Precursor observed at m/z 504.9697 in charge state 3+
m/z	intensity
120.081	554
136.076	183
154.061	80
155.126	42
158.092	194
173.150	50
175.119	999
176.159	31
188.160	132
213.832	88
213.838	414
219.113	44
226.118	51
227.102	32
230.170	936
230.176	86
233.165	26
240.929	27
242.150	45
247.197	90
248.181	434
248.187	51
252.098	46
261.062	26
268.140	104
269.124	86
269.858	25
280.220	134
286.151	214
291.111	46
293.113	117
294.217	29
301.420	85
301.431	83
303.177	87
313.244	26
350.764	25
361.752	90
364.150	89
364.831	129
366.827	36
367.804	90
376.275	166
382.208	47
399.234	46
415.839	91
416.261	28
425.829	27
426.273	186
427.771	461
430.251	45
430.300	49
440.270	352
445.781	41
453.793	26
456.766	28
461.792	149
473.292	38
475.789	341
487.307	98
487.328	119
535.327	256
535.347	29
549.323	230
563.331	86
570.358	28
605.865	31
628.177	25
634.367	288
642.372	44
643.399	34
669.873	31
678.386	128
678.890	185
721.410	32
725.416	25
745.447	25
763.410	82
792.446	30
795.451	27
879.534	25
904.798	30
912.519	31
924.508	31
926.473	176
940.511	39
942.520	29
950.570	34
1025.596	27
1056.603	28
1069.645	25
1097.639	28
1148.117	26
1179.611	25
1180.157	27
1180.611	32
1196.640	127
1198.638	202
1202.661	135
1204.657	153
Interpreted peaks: y(1) +R at 175.119; y(2) +Q at 303.177; y(3) +L at 416.261; y(4) +F at 563.331; y(5) +A at 634.367; y(6) +E at 763.410; y(6)++ at 382.208; y(7) +Y at 926.473; b(1)++ +[TMT6plex]-K[TMT6plex] at 294.217; b(3) +YE at 879.534; b(3)++ at 440.270; b(4) +A at 950.570; b(4)++ at 475.789; b(5) +F at 1097.639; b(5)++ at 549.323; b(6)++ +L at 605.865; y(1)-NH3 at 158.092; y(2)-NH3 at 286.151; y(3)-NH3 at 399.234; a(5) at 1069.645; internal-YEA at 364.150; Imm-F at 120.081; Imm-Y at 136.076; intact tag at 230.170
Interpretation: [TMT6plex]-K[TMT6plex]YEAFLQR (secure, 99%)
Calculated monoisotopic mass: 1511.8866 Da
Mass error: +0.4 ppm
Matched intensity: 45%
Bond coverage: 7 of 7
From protein: Unconventional myosin-Ic (Myo1c, Q9WTI7)
Position in protein: 667-674
Organism: Mus musculus
Stretches of unproven order: none

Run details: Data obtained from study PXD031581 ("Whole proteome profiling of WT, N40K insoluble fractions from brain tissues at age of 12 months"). The sample originates from Mus musculus. Insoluble proteome of hippocampus from 12-month-old wild-type and N40K transgenic mice (splicing-related Alzheimer's disease model) was profiled to find protein changes in insoluble fractions. Samples were TMT-multiplexed and fractionated by basic pH reverse-phase chromatography before LC-MS/MS. Hippocampus extracted with RIPA; insoluble pellet in 8 M urea/2% SDS, in-gel digestion, TMT labeling, basic pH RP-HPLC into 80 fractions, 2.5 h C18 nanoLC gradient, Q Exactive HF data-dependent MS/MS. The protein sample was treated with trypsin for digestion. Note that the data were acquired on Q Exactive HF with HCD fragmentation.